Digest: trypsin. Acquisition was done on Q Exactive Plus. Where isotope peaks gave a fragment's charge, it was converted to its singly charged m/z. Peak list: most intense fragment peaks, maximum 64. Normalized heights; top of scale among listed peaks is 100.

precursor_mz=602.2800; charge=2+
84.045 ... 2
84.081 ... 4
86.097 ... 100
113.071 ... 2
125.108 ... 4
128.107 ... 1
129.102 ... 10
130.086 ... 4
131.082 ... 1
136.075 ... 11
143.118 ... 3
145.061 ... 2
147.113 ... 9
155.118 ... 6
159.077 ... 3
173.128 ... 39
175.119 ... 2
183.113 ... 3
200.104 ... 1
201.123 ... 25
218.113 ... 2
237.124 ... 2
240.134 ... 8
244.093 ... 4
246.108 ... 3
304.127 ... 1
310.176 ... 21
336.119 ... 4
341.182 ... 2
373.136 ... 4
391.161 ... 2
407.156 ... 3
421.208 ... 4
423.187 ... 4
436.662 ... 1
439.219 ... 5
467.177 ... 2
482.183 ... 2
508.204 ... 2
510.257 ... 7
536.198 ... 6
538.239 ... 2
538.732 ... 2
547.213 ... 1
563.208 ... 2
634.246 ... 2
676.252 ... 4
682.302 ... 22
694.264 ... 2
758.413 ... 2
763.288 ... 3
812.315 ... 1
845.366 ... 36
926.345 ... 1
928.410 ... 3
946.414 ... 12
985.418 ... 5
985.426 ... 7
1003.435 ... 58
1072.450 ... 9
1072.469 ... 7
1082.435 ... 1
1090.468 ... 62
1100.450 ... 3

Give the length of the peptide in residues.
Its length is 10 residues.

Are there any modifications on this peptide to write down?
Modified: yes (carbamidomethylation on D6).

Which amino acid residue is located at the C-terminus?
Residue: lysine (K).

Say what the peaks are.
* 147.11 = y1 +K
* 310.18 = y2 +Y
* 439.22 = y3 +E
* 510.26 = y4 +A
* 682.30 = y5 +D[+57.0215]
* 845.37 = y6 +Y
* 423.19 = y6++
* 946.41 = y7 +T
* 1003.44 = y8 +G
* 1090.47 = y9 +S
* 201.12 = b2 +LS
* 129.10 = y1-H2O
* 130.09 = y1-NH3
* 421.21 = y3-H2O
* 928.41 = y7-H2O
* 985.43 = y8-H2O
* 1072.45 = y9-H2O
* 183.11 = b2-H2O
* 240.13 = b3-H2O
* 341.18 = b4-H2O
* 173.13 = a2
* 131.08 = GT-CO internal
* 145.06 = SG internal
* 159.08 = GT internal
* 244.09 = D[+57.0215]A internal
* 246.11 = SGT internal
* 336.12 = YD[+57.0215] internal
* 373.14 = D[+57.0215]AE internal
* 407.16 = YD[+57.0215]A internal
* 508.20 = TYD[+57.0215]A internal
* 536.20 = YD[+57.0215]AE internal
* 84.05 = imm E-H2O
* 84.08 = imm K-NH3
* 86.10 = imm L/I
* 136.08 = imm Y

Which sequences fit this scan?
LSGTYD[+57.0215]AEYK [0.90]